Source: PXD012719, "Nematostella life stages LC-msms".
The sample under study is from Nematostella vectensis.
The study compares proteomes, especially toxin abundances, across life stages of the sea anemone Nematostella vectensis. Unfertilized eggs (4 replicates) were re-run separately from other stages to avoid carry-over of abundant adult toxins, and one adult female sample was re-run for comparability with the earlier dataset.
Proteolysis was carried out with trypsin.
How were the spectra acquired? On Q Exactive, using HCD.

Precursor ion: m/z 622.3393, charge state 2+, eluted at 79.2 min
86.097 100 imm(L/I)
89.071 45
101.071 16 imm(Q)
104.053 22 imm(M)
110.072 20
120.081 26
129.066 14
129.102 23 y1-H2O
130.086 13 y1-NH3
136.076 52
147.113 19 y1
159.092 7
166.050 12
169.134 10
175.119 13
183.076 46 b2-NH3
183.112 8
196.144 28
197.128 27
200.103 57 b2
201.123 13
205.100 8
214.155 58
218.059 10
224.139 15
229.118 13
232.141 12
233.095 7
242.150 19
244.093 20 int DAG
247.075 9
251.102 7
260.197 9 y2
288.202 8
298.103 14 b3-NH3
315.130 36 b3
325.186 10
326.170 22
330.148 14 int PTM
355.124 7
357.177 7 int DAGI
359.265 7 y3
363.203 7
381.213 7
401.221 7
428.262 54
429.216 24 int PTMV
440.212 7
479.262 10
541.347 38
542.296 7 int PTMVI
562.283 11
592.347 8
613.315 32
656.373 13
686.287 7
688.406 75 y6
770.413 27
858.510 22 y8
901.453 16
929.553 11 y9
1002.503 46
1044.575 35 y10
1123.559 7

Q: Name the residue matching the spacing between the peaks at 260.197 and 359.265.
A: The residue matching the gap of 99.068 is valine (V), residue mass 99.068.

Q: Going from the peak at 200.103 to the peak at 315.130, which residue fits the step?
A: The spacing comes out at 115.027. That corresponds to aspartate (D), residue mass 115.027.

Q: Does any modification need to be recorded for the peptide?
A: No.

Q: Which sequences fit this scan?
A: AQDAGIPTMVIK [0.99]
Probably co-isolated: QITMNDLPVGR, 2+, precursor 622.33. Ions: 175.12 (y1) | 232.14 (y2) | 242.15 (b2) | 428.26 (y4) | 541.35 (y5) | 656.37 (y6) | 770.41 (y7) | 901.45 (y8) | 1002.50 (y9)